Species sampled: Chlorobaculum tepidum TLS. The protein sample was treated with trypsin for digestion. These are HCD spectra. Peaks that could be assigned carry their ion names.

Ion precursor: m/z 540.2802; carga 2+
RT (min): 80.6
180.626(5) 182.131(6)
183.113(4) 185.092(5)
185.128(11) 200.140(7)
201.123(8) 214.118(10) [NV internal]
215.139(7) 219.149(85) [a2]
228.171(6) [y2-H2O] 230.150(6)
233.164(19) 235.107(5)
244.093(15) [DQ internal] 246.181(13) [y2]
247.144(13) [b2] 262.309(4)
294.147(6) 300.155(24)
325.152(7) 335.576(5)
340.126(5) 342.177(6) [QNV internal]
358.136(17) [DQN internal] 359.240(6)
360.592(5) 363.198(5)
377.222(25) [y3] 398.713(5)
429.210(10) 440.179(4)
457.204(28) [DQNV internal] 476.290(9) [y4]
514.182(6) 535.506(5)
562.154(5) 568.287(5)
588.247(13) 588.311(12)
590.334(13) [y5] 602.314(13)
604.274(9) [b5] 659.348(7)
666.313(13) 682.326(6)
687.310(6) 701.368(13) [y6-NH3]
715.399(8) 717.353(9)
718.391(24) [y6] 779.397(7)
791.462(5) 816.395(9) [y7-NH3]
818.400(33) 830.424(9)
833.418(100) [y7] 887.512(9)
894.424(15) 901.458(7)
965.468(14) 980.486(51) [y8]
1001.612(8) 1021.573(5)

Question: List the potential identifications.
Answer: {"VFDQNVMVK": "near certain"}
Likely co-fragmented peptide: IADIGSDLM[Oxidation]K, 2+, precursor 539.78. Ions: b2 at 185.13, y2 at 294.15, b3 at 300.16, y6 at 666.31, y7 at 779.40, y8 at 894.42